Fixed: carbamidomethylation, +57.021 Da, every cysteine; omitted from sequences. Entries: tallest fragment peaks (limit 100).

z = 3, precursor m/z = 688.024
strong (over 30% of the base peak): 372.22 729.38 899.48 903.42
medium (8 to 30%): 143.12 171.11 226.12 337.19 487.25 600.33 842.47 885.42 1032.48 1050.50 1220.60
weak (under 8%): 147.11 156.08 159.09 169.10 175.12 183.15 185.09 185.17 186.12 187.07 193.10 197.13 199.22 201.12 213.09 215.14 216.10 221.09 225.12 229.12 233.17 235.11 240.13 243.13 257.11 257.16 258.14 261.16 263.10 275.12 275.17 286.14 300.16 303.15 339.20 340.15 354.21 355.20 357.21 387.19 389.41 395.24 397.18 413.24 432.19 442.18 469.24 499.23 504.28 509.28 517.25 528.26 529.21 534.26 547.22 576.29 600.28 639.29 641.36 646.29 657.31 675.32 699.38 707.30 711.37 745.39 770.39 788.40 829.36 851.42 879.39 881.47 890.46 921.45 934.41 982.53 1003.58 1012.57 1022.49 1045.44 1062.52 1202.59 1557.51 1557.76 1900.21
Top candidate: EKVCTGLDFLGLEIDPQK (0.99)
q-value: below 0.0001 | Observed mass: 2061.050 Da | Residues the ladder does not order: E1-K2, T5-G6
Interpreted peaks: 147.11 is y1; 171.11 is internal-GL; 185.09 is internal-DP-CO; 201.12 is internal-LD-CO; 213.09 is internal-DP; 215.14 is internal-LE-CO; 225.12 is internal-LE-H2O; 226.12 is internal-PQ; 229.12 is internal-LD; 233.17 is internal-FL-CO; 235.11 is internal-DF-CO; 240.13 is b2-H2O; 243.13 is internal-LE; 257.16 is y2-H2O; 258.14 is b2; 261.16 is internal-FL; 263.10 is internal-DF; 275.17 is y2; 286.14 is internal-GLD; 300.16 is internal-GLE; 339.20 is b3-H2O; 354.21 is y3-H2O; 355.20 is y3-NH3; 357.21 is b3; 372.22 is y3; 387.19 is internal-TGLD; 413.24 is internal-LGLE; 432.19 is internal-CTGL; 469.24 is y4-H2O; 487.25 is y4; 499.23 is b4-H2O; 517.25 is b4; 600.28 is b5-H2O; 600.33 is y5; 657.31 is b6-H2O; 675.32 is b6; 711.37 is y6-H2O; 729.38 is y6; 770.39 is b7-H2O; 788.40 is b7; 842.47 is y7; 881.47 is y8-H2O; 885.42 is b8-H2O; 899.48 is y8; 903.42 is b8; 1012.57 is y9; 1032.48 is b9-H2O; 1050.50 is b9; 1202.59 is b11-H2O; 1220.60 is b11

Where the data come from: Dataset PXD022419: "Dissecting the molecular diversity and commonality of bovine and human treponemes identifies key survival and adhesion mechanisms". The sample: organism: Treponema phagedenis; material: cell pellet. The proteins were cleaved with trypsin. Analysis was carried out on Q Exactive.